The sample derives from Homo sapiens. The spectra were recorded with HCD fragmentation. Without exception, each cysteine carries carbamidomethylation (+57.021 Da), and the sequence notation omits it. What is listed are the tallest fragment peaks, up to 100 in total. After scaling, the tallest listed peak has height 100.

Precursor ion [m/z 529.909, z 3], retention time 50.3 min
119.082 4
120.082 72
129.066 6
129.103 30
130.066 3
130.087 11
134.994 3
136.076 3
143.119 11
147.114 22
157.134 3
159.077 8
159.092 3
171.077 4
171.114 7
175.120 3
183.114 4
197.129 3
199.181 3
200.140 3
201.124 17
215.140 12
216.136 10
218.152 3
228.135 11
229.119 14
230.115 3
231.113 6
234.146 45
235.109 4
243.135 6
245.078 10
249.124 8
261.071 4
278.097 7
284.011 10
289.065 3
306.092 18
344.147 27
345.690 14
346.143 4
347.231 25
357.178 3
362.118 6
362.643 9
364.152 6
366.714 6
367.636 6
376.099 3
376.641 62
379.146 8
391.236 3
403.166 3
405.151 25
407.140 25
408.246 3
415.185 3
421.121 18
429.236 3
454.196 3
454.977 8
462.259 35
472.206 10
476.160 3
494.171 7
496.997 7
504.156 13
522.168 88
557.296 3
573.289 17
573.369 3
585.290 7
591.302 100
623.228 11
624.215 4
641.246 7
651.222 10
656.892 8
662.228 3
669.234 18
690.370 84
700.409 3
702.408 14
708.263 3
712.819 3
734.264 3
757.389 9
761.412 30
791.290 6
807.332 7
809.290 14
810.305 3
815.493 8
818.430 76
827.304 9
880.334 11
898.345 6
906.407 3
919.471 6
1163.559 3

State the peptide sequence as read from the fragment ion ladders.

Converting the precursor at m/z 529.909 (3+) to neutral mass gives 1586.705 Da.

Beginning at water plus a proton (19.018), read the y ions from the C-terminus:
y1 147.114: +128.096 = K
y2 234.146: +87.032 = S
y3 347.231: +113.085 = L/I
y4 462.259: +115.028 = D
y5 591.302: +129.043 = E
y6 690.370: +99.068 = V
y7 761.412: +71.042 = A
y8 818.430: +57.018 = G
y9 919.471: +101.041 = T
End of the y ladder to MH+: 668.24 = a gap (residues unknown)

Take a proton (1.007) as the start and read the b series from the N-terminus:
b? 407.140: +406.133 = a gap (residues unknown)
b? 522.168: +115.028 = D
b? 669.234: +147.066 = F
b? 827.304: +158.070 = a gap, perhaps A + S, or G + T
b? 898.345: +71.041 = A

From these steps alone: (406.133 Da)DFTGAVEDLSK. Each L may be isoleucine.

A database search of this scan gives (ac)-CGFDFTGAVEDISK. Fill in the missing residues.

Gap 406.133 -> (ac)-C(cam)GF (406.131)
The peptide's calculated mass is 1586.692 Da.

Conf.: 0.99
Fragment assignments:
147.114,y1
234.146,y2
347.231,y3
462.259,y4
591.302,y5
690.370,y6
345.690,y6++
761.412,y7
818.430,y8
919.471,y9
407.140,b3
522.168,b4
669.234,b5
827.304,b7
898.345,b8
129.103,y1-H2O
130.087,y1-NH3
216.136,y2-H2O
573.289,y5-H2O
1163.559,y11-H2O
504.156,b4-H2O
651.222,b5-H2O
809.290,b7-H2O
880.334,b8-H2O
379.146,a3
494.171,a4
641.246,a5
129.066,internal GA
143.119,internal AV-CO
159.077,internal TG
171.114,internal AV
183.114,internal IS-H2O
201.124,internal IS
228.135,internal GAV
229.119,internal VE
230.115,internal TGA
231.113,internal FT-H2O
245.078,internal ED
249.124,internal FT
344.147,internal VED
346.143,internal DFT-H2O
357.178,internal GAVE
364.152,internal DFT
415.185,internal AVED
120.082,imm(F)